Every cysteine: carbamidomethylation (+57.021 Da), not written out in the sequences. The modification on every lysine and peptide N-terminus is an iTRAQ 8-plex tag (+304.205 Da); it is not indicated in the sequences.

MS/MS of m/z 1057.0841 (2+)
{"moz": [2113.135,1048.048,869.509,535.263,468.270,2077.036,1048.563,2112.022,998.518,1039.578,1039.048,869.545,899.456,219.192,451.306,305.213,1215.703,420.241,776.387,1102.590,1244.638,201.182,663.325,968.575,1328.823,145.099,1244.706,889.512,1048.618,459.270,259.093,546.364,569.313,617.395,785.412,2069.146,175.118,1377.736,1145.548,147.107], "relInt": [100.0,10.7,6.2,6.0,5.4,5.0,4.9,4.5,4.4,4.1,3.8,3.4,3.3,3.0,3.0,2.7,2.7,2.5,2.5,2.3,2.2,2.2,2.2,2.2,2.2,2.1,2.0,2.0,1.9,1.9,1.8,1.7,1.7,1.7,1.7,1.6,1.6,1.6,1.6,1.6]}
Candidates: {"YTSENVFVPLTVGGGIR": "high, 99%"}
Molecular formula: C89[13C]7H153N24[15N]O28
Matched intensity: 17%
Observed mass: 2112.154 Da
Order not shown by the fragments: S3-E4, P9-V12, G13-I16
Peak annotations:
175.118: y1
459.270: y5
869.509: y9
968.575: y10
468.270: b1
569.313: b2
785.412: b4
899.456: b5
998.518: b6
1244.638: b8
1048.563: p-NH3++
305.213: intact tag

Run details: Origin (species): Arachis hypogaea. Sample details: run type: fraction series; material: shell; extract: high-pH reversed-phase peptide fraction; itraq channels: mixed treatment conditions. Proteolytic enzyme: trypsin. Instrument used: TripleTOF 5600.